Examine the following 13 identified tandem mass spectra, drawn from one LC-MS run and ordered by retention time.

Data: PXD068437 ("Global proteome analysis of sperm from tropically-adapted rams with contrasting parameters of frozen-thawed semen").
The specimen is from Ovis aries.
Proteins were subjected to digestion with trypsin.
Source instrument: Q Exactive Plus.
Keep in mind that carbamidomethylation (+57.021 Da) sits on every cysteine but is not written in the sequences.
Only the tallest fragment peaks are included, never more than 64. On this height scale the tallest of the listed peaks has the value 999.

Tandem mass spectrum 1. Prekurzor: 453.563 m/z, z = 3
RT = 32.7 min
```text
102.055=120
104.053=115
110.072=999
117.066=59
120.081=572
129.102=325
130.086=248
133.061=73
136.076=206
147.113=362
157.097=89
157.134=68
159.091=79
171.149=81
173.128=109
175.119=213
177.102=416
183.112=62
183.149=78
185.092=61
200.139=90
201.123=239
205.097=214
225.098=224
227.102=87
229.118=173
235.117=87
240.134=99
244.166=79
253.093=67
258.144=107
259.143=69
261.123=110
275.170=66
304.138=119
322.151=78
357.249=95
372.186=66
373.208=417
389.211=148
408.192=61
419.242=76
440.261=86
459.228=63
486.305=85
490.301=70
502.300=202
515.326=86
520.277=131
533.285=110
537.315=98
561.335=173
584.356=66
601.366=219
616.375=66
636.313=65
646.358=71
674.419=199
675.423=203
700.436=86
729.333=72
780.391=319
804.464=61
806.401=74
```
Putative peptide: GSIPSHPYFPEK (99%)
Cleavages seen: 6 of 11
Identified fragments: 102.055 [imm(E)], 110.072 [imm(H)], 117.066 [a2], 120.081 [imm(F)], 129.102 [y1-H2O], 130.086 [y1-NH3], 136.076 [imm(Y)], 147.113 [y1], 240.134 [b3-H2O], 258.144 [b3], 304.138 [int PSH-H2O], 322.151 [int PSH], 373.208 [y3], 408.192 [int PYF], 459.228 [y7++], 520.277 [y4], 729.333 [int PSHPYF], 780.391 [y6]

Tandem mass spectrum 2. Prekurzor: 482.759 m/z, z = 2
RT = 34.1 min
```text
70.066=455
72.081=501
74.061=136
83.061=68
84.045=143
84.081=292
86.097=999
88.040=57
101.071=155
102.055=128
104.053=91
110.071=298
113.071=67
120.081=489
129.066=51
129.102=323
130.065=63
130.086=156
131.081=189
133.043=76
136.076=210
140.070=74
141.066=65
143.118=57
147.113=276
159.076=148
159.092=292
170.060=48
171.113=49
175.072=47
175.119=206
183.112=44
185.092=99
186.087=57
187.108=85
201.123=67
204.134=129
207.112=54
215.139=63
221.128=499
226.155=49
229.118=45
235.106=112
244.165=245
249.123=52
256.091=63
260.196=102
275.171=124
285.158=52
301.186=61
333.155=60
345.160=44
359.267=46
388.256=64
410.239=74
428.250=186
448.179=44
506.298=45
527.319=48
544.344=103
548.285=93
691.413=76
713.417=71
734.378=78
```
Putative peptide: ASDFGQVLK (99%)
Cleavages seen: 7 of 8
Identified fragments: 72.081 [imm(V)], 84.045 [imm(Q-NH3)], 84.081 [imm(K-NH3)], 86.097 [imm(L/I)], 88.040 [imm(D)], 101.071 [imm(Q)], 120.081 [imm(F)], 129.102 [y1-H2O], 130.086 [y1-NH3], 131.081 [a2], 141.066 [b2-H2O], 147.113 [y1], 159.076 [b2], 244.165 [y4++], 256.091 [b3-H2O], 260.196 [y2], 285.158 [int GQV], 333.155 [int FGQ], 359.267 [y3], 448.179 [int DFGQ], 527.319 [y5-NH3], 544.344 [y5], 691.413 [y6]

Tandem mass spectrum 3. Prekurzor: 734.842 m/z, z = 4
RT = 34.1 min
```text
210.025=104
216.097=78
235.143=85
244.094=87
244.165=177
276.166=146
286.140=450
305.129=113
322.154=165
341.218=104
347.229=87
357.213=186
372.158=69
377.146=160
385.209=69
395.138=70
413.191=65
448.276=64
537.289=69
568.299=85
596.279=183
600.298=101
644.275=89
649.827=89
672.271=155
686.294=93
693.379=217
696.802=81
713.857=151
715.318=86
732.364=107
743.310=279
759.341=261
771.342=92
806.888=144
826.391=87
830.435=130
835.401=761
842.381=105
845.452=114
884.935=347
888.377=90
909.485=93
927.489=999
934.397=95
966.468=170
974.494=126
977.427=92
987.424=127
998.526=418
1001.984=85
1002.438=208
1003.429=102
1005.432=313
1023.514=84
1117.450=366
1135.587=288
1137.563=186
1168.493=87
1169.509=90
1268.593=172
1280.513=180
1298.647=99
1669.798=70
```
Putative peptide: LGDVSGASSCAYVGGEGAYHAPHGSTTSLK (99%)
Cleavages seen: 17 of 29
Identified fragments: 216.097 [int SGA], 244.094 [int GGE], 286.140 [b3], 347.229 [y3], 357.213 [a4], 385.209 [b4], 395.138 [int CAY], 448.276 [y4], 568.299 [y11++], 600.298 [b7], 649.827 [y12++], 693.379 [y7], 713.857 [y14++], 806.888 [y16++], 826.391 [y17-H2O++], 830.435 [y8], 835.401 [y17++], 884.935 [y18++], 909.485 [y9-H2O], 927.489 [y9], 934.397 [b10], 966.468 [y19++], 987.424 [b11-H2O], 998.526 [y10], 1001.984 [y20++], 1005.432 [b11], 1135.587 [y11], 1168.493 [b12], 1298.647 [y12], 1669.798 [y17]

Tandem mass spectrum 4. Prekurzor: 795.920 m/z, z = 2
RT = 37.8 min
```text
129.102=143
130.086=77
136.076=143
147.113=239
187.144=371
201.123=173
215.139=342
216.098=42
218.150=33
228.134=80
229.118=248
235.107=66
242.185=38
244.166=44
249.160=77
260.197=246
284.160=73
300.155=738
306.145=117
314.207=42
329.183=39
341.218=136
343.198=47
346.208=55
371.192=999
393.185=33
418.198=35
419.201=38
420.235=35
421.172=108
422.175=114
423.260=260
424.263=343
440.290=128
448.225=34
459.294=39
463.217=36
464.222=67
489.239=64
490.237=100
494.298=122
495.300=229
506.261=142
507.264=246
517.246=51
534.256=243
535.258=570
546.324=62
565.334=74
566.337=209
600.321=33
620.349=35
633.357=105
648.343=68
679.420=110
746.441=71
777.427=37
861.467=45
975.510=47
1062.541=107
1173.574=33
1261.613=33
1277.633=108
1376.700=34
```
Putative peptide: TLVSQSNDLSSLQAK (99%)
Cleavages seen: 12 of 14
Identified fragments: 129.102 [y1-H2O], 130.086 [y1-NH3], 147.113 [y1], 187.144 [a2], 201.123 [y2-NH3], 215.139 [b2], 218.150 [y2], 314.207 [b3], 329.183 [y3-NH3], 346.208 [y3], 459.294 [y4], 546.324 [y5], 633.357 [y6], 746.441 [y7], 861.467 [y8], 975.510 [y9], 1062.541 [y10], 1173.574 [y11-NH3], 1277.633 [y12], 1376.700 [y13]

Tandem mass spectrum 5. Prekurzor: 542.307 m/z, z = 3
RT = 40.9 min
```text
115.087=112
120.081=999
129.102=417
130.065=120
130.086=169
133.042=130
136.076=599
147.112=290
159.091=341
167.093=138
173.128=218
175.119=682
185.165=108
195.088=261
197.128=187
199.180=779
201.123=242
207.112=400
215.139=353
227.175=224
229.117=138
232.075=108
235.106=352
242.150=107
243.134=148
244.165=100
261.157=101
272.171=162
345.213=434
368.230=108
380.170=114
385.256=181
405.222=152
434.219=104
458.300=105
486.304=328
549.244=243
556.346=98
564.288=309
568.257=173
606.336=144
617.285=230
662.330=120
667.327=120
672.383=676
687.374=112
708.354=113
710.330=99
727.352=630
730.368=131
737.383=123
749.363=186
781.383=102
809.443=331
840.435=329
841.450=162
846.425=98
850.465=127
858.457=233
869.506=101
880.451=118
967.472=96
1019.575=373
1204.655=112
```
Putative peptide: LLGHGQPLHWTPLR (99%)
Cleavages seen: 8 of 13
Identified fragments: 159.091 [imm(W)], 175.119 [y1], 199.180 [a2], 227.175 [b2], 368.230 [y3-NH3], 380.170 [int GHGQ], 385.256 [y3], 405.222 [y6++], 486.304 [y4], 606.336 [b6], 672.383 [y5], 809.443 [y6], 1019.575 [y8], 1204.655 [y10]

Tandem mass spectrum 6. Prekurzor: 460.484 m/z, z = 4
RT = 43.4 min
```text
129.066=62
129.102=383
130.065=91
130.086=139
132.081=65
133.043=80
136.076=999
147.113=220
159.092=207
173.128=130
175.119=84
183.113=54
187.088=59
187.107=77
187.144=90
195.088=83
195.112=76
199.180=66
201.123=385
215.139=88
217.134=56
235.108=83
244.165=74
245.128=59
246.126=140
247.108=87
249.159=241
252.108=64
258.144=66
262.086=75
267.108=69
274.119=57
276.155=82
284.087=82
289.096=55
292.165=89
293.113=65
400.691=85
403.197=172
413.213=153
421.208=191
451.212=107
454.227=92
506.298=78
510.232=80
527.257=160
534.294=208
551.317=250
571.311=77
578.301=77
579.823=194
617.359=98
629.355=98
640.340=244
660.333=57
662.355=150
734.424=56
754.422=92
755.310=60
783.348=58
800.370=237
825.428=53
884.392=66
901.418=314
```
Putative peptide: KYELQYLTCLNHEK (99%)
Cleavages seen: 11 of 13
Identified fragments: 129.102 [y1-H2O], 130.086 [y1-NH3], 133.043 [imm(C(cam))], 136.076 [imm(Y)], 147.113 [y1], 187.144 [int LT-CO], 215.139 [int LT], 246.126 [int CL-CO], 252.108 [int NH], 258.144 [y2-H2O], 262.086 [int TC], 267.108 [int HE], 274.119 [int CL], 276.155 [y2], 292.165 [b2], 293.113 [int YE], 400.691 [y6++], 403.197 [b3-H2O], 413.213 [y3], 421.208 [b3], 451.212 [y7++], 506.298 [a4], 510.232 [y4-NH3], 527.257 [y4], 534.294 [b4], 640.340 [y5], 662.355 [b5], 783.348 [y6-NH3], 800.370 [y6], 884.392 [y7-NH3], 901.418 [y7]

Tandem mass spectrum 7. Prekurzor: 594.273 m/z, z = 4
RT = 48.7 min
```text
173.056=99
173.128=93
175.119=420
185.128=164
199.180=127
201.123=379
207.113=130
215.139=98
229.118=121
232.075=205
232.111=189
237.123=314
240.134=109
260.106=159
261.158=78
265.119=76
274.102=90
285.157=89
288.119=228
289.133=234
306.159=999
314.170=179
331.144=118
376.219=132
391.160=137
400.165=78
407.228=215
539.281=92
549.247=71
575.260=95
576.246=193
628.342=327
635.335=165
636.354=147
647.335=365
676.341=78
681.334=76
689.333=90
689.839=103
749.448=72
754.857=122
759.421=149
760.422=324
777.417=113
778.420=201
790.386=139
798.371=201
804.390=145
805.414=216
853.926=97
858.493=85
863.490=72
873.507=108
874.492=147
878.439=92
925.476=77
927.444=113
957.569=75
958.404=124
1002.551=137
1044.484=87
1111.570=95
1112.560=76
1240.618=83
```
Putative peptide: GDTYACVVMHEALHNHYTQK (90%)
Cleavages seen: 13 of 19
Identified fragments: 173.056 [b2], 274.102 [b3], 376.219 [y3], 539.281 [y4], 676.341 [y5], 689.333 [y11++], 689.839 [y11++ isotope], 754.857 [y12++], 790.386 [y6], 804.390 [y13++], 853.926 [y14++], 927.444 [y7], 1111.570 [y9], 1240.618 [y10]
Probably mixed in: AIEILGGELGSK, charge 2, m/z 593.84; its peaks: 185.128 [b2], 314.170 [b3], 647.335 [y7], 760.422 [y8], 873.507 [y9], 1002.551 [y10]

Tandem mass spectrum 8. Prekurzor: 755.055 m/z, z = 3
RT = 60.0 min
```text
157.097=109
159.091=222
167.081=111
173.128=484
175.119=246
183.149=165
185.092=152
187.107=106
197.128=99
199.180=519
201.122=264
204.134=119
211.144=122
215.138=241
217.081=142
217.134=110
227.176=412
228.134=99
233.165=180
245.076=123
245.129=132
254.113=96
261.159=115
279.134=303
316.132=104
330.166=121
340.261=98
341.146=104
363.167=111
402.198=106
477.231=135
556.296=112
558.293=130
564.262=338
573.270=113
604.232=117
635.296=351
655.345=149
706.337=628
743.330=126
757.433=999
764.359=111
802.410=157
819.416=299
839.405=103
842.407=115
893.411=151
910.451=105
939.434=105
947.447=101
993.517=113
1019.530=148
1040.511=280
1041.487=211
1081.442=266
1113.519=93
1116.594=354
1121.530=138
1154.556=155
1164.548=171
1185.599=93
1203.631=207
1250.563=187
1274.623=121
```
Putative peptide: TVPMSSVATSVSPSLIAASGTDGK (90%)
Cleavages seen: 10 of 23
Identified fragments: 173.128 [a2], 187.107 [y2-NH3], 201.122 [b2], 204.134 [y2], 316.132 [int PMS], 402.198 [y4-H2O], 477.231 [y5], 564.262 [y6], 573.270 [int PMSSVA], 635.296 [y7], 706.337 [y8], 802.410 [y9-NH3], 819.416 [y9], 1019.530 [y11], 1116.594 [y12], 1185.599 [y13-H2O], 1203.631 [y13]

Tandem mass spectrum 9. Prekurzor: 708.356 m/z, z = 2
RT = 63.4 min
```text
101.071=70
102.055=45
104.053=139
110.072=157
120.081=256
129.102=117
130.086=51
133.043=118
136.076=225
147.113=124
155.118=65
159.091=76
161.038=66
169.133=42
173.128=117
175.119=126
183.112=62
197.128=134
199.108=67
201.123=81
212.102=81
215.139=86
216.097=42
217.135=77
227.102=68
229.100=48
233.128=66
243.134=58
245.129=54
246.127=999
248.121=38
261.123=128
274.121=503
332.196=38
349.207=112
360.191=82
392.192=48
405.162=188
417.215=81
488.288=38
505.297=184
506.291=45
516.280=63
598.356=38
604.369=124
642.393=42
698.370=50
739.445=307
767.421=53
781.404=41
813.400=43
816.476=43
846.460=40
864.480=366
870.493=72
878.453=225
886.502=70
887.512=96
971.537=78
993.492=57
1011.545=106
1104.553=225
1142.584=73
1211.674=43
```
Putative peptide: CIMFPYVGVTTK (99%)
Cleavages seen: 8 of 11
Identified fragments: 104.053 [imm(M)], 120.081 [imm(F)], 129.102 [y1-H2O], 130.086 [y1-NH3], 133.043 [a1], 136.076 [imm(Y)], 147.113 [y1], 173.128 [int VT-CO], 183.112 [int VT-H2O], 201.123 [int VT], 217.135 [int IM-CO], 233.128 [int PY-CO], 245.129 [int IM], 246.127 [a2], 261.123 [int PY], 274.121 [b2], 349.207 [y3], 360.191 [int PYV], 405.162 [b3], 417.215 [int PYVG], 505.297 [y5], 516.280 [int PYVGV], 604.369 [y6], 767.421 [y7], 864.480 [y8], 1011.545 [y9], 1142.584 [y10]

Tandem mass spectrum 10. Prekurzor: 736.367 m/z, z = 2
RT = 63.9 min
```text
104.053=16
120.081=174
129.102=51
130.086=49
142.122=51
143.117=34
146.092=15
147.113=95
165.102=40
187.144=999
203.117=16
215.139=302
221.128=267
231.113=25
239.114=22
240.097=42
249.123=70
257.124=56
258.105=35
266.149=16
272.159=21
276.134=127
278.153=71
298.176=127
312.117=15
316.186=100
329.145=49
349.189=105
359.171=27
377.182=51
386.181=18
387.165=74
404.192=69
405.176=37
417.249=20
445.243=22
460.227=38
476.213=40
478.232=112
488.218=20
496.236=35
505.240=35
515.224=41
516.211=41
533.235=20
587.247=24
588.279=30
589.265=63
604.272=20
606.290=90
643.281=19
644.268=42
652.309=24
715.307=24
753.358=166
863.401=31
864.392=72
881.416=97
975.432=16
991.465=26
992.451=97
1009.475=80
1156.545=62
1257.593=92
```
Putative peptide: TITFQQFQEAMK (99%)
Cleavages seen: 10 of 11
Identified fragments: 104.053 [imm(M)], 120.081 [imm(F)], 129.102 [y1-H2O], 130.086 [y1-NH3], 147.113 [y1], 187.144 [a2], 215.139 [b2], 221.128 [int TF-CO], 231.113 [int TF-H2O], 249.123 [int TF], 257.124 [int QQ], 276.134 [int FQ], 278.153 [y2], 298.176 [b3-H2O], 316.186 [b3], 329.145 [int QEA], 349.189 [y3], 377.182 [y6++], 387.165 [int FQE-H2O], 404.192 [int FQQ], 405.176 [int FQE], 445.243 [b4-H2O], 476.213 [int FQEA], 478.232 [y4], 496.236 [y8-H2O++], 505.240 [y8++], 533.235 [int QFQE], 588.279 [y5-H2O], 589.265 [y5-NH3], 606.290 [y5], 753.358 [y6], 863.401 [y7-H2O], 864.392 [y7-NH3], 881.416 [y7], 991.465 [y8-H2O], 992.451 [y8-NH3], 1009.475 [y8], 1156.545 [y9], 1257.593 [y10]

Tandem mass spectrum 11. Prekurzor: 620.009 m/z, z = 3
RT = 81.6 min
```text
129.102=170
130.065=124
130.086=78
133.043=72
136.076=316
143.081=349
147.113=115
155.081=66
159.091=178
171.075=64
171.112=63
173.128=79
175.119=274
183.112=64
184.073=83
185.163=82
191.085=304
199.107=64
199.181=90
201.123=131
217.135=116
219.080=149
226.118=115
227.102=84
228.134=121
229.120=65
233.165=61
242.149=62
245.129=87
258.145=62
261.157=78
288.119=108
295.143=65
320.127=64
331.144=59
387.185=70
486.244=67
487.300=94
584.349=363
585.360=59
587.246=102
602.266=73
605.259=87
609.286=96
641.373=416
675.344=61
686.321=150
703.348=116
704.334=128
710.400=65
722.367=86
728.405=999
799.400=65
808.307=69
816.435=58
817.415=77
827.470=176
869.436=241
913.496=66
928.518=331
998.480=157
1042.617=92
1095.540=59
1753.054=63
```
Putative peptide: SMTADVVLLTVSGPALQR (99%)
Cleavages seen: 12 of 17
Identified fragments: 155.081 [int GP], 173.128 [int TV-CO], 175.119 [y1], 183.112 [int TV-H2O], 191.085 [a2], 201.123 [int TV], 219.080 [b2], 226.118 [int GPA], 242.149 [int LQ], 288.119 [int TAD], 320.127 [b3], 387.185 [int TADV], 487.300 [y4], 584.349 [y5], 587.246 [b6-H2O], 605.259 [b6], 641.373 [y6], 686.321 [b7-H2O], 704.334 [b7], 710.400 [y7-H2O], 728.405 [y7], 799.400 [b8-H2O], 817.415 [b8], 827.470 [y8], 928.518 [y9]

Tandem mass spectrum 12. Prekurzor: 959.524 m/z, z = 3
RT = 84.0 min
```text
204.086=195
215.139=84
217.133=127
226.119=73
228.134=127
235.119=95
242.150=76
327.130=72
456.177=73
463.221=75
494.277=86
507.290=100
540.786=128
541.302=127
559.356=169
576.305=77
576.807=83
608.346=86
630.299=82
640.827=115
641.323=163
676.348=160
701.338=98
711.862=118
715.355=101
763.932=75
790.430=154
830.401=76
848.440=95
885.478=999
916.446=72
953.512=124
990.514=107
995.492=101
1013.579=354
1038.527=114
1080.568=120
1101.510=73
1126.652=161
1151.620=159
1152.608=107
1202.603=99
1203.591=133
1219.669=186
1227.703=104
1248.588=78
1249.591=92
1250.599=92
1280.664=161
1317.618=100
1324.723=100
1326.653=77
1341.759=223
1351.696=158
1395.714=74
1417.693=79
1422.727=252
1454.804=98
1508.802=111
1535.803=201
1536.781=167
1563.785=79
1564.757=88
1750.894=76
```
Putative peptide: LEAARPALEEAEAALNTIKPNDIATVR (90%)
Cleavages seen: 12 of 26
Identified fragments: 215.139 [a2], 228.134 [int LN], 327.130 [int PND], 507.290 [y9++], 540.786 [b10++], 541.302 [b5], 559.356 [y5], 576.305 [b11++], 576.807 [b11++ isotope], 640.827 [b12++], 641.323 [b12++ isotope], 676.348 [b13++], 711.862 [b14++], 790.430 [y15-NH3++], 885.478 [y8], 953.512 [p-H2O+++], 1013.579 [y9], 1080.568 [b10], 1126.652 [y10], 1151.620 [b11], 1227.703 [y11], 1280.664 [b12], 1324.723 [y12-NH3], 1341.759 [y12], 1351.696 [b13], 1422.727 [b14], 1535.803 [b15], 1750.894 [b17]

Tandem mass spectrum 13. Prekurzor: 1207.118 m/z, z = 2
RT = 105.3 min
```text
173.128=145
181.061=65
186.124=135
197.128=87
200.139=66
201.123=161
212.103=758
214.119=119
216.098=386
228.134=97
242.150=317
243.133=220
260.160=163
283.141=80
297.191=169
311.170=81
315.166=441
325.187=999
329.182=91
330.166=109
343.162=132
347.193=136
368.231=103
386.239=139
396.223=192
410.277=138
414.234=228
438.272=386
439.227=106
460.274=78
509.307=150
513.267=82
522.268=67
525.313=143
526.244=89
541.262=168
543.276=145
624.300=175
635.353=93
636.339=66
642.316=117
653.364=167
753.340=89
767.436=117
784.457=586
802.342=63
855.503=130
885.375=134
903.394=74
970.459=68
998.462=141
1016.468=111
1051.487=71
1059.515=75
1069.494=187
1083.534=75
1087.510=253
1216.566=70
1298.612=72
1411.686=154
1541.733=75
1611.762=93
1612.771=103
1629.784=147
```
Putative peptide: SLNVEPDGTGLTCTLAPNILSQL (99%)
Cleavages seen: 11 of 22
Identified fragments: 173.128 [a2], 201.123 [b2], 216.098 [int GTG], 242.150 [y2-H2O], 243.133 [y2-NH3], 260.160 [y2], 283.141 [int APN], 315.166 [b3], 325.187 [int PNI], 329.182 [y3-H2O], 330.166 [y3-NH3], 343.162 [int NVE], 347.193 [y3], 386.239 [a4], 396.223 [b4-H2O], 414.234 [b4], 438.272 [int PNIL], 460.274 [y4], 526.244 [b5-NH3], 541.262 [int PDGTGL], 543.276 [b5], 653.364 [int PNILSQ], 767.436 [y7-NH3], 784.457 [y7], 855.503 [y8], 970.459 [b10], 1083.534 [b11], 1541.733 [b15-NH3], 1611.762 [b16-H2O], 1612.771 [b16-NH3], 1629.784 [b16]